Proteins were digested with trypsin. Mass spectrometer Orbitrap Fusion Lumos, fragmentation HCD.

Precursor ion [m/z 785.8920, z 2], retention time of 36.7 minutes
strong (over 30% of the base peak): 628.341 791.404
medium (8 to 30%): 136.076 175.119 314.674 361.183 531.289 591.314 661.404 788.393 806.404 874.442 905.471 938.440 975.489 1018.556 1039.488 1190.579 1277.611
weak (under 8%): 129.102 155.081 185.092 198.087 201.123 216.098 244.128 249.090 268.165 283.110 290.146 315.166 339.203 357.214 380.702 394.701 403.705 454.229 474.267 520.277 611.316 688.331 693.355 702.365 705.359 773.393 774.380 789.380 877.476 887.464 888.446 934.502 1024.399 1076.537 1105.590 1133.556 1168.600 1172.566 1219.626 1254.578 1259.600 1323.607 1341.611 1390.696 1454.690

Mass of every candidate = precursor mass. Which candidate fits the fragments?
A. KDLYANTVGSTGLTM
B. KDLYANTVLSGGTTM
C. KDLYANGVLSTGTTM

(B)

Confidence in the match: high, 99%
Marked peaks:
- 244.128: b2+
- 357.214: b3+
- 520.277: b4+
- 591.314: b5+
- 705.359: b6+
- 806.404: b7+
- 403.705: b7++
- 905.471: b8+
- 1018.556: b9+
- 1105.590: b10+
- 1219.626: b12+
- 339.203: b3-H2O+
- 688.331: b6-NH3+
- 788.393: b7-H2O+
- 789.380: b7-NH3+
- 394.701: b7-H2O++
- 887.464: b8-H2O+
- 888.446: b8-NH3+
- 702.365: b14-H2O++
- 877.476: a8+
- 198.087: GGT-H2O internal
- 216.098: GGT internal
- 315.166: NTV internal
- 136.076: Imm-Y